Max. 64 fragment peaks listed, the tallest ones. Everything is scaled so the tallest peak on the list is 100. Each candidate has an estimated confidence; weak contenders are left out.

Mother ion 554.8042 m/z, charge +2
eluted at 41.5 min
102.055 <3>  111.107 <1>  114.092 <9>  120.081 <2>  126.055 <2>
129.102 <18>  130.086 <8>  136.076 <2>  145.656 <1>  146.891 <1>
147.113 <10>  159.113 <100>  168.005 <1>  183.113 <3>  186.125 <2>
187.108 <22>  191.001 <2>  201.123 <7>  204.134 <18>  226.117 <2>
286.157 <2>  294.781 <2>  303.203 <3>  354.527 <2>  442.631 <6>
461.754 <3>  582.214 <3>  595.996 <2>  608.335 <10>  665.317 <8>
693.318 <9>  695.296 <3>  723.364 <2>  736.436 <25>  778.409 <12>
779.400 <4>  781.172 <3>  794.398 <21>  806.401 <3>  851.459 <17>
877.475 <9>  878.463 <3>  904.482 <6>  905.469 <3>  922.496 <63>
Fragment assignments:
129.102: y1-H2O
130.086: y1-NH3
147.113: y1
159.113: a2
186.125: y2-H2O
187.108: b2
204.134: y2
303.203: y3
461.754: y9²⁺
693.318: b7
778.409: a8
806.401: b8
851.459: y8
877.475: a9
904.482: y9-H2O
905.469: b9
922.496: y9
Assignment: SVADANLIVGK with a sodium ion in place of a proton (+21.982 Da); the site is not settled 90%
From protein: 2',3'-cyclic-nucleotide 2'-phosphodiesterase/3'-nucleotidase (HMPREF9195_00555, A0AA87TFS9)
Residues: 361-371

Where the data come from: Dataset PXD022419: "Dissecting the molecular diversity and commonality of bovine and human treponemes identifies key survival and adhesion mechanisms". Recorded for this sample: material: cell pellet. For digestion, trypsin was used. The spectra were recorded on Q Exactive.